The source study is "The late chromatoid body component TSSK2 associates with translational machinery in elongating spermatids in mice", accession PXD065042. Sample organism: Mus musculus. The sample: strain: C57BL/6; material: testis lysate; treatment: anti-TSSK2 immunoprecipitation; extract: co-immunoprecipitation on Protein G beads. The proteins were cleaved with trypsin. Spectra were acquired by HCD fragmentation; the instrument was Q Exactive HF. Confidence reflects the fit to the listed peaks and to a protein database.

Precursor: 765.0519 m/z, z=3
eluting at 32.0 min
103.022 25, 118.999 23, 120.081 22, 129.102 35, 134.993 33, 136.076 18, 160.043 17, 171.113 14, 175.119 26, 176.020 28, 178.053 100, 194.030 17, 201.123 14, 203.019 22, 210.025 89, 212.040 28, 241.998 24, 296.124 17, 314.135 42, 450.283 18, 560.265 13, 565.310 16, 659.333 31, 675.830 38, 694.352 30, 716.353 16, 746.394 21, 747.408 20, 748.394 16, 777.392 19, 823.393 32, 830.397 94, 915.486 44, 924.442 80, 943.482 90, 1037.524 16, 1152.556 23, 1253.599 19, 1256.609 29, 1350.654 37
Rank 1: C[Pyro-carbamidomethyl]RLFVGNLPTDITEEDFKR
Assignment confidence: 70%
Measured neutral mass: 2292.134 Da
Identified fragments: 120.08 F immonium | 175.12 y1 | 296.12 internal PTD-H2O | 314.14 internal PTD | 450.28 y3 | 560.27 b4 | 565.31 y4 | 659.33 b5 | 675.83 y11++ | 694.35 y5 | 716.35 b6 | 823.39 y6 | 830.40 b7 | 915.49 a8 | 924.44 y7 | 943.48 b8 | 1037.52 y8 | 1152.56 y9 | 1253.60 y10 | 1256.61 b11 | 1350.65 y11